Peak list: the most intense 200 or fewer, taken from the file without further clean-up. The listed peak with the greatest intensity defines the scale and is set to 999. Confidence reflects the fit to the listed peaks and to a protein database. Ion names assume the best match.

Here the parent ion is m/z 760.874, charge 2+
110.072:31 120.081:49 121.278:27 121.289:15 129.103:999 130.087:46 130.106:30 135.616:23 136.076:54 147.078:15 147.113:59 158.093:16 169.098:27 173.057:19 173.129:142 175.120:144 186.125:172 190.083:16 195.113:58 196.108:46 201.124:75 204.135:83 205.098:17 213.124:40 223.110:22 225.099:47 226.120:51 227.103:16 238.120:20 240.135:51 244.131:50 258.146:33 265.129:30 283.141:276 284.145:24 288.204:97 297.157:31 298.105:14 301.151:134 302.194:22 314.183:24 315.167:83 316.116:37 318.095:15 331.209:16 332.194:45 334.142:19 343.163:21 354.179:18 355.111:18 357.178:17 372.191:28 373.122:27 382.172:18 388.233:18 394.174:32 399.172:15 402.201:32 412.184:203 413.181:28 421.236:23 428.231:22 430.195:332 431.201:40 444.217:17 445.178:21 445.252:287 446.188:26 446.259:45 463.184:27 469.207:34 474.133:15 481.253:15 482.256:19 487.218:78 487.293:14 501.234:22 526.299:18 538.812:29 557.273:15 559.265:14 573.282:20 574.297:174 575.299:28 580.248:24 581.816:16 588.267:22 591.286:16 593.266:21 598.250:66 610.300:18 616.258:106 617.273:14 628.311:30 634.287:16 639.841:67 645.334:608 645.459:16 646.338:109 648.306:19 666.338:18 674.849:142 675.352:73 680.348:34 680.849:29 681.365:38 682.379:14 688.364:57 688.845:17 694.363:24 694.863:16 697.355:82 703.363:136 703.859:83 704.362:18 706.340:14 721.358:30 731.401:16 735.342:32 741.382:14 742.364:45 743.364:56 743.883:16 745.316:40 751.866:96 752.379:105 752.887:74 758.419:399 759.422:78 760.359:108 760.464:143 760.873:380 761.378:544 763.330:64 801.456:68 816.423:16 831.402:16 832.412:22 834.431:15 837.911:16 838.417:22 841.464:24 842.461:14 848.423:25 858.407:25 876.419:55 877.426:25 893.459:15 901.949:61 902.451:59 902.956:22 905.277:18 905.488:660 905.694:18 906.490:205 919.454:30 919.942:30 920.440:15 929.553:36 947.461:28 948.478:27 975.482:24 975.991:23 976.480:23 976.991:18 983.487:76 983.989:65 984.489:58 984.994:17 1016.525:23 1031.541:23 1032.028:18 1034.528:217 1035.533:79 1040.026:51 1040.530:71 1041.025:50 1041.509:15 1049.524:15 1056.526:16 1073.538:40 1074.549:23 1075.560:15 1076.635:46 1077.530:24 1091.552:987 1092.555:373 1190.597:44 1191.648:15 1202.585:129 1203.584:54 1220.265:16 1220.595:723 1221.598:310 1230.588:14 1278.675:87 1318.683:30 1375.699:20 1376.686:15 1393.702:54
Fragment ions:
ion	m/z
y1	175.12
y3	331.21
y4	388.23
y5	445.25
y6	574.30
y7	645.33
y8	758.42
y9	905.49
y10	1034.53
y11	1091.55
y12	1220.60
y13++	674.85
y14++	703.36
b2	173.06
b3	301.15
b4	430.20
b5	487.22
b6	616.26
b7	763.33
b7++	382.17
b8	876.42
y1-NH3	158.09
y3-NH3	314.18
y5-NH3	428.23
y6-NH3	557.27
y7-NH3	628.31
y10-H2O	1016.53
y11-H2O	1073.54
y12-H2O	1202.59
y13-NH3++	666.34
b3-H2O	283.14
b4-H2O	412.18
b5-H2O	469.21
b6-H2O	598.25
b7-H2O	745.32
b8-H2O	858.41
a4	402.20
a6	588.27
a8	848.42
precursor-H2O++	751.87
precursor++	760.87
GK internal	186.13
KE-H2O internal	240.14
KE internal	258.15
GKE-H2O internal	297.16
EGE-H2O internal	298.11
GKE internal	315.17
EGE internal	316.12
GEF internal	334.14
GKEG internal	372.19
EGEF internal	463.18
imm F	120.08
b3-H2O 13C	284.15
b4 13C	431.20
y5 13C	446.26
y6 13C	575.30
y7 13C	646.34
y13++ 13C	675.35
y14++ 13C	703.86
y14++ 13C2	704.36
y8 13C	759.42
precursor++ 13C	761.38
b8 13C	877.43
y9 13C	906.49
y10 13C	1035.53
y11-H2O 13C	1074.55
y11-H2O 13C2	1075.56
y11 13C	1092.56
y12-H2O 13C	1203.58
y12 13C	1221.60
First choice: DGKEGEFIAEGGGVR 0.99
Calculated monoisotopic mass: 1519.7267 Da; Matched intensity: 64%; Observed mass: 1519.733 Da; Peptide ends: one end was not made by the enzyme; Residues the ladder does not order: G13-V14

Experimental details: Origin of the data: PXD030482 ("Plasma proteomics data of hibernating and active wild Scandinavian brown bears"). Sample source (organism): Ursus arctos arctos. Experimental condition: material: blood plasma (EDTA); extract: 50K MWCO filter permeate. The protease here was trypsin. Spectra were acquired by HCD fragmentation; the instrument was Q Exactive HF.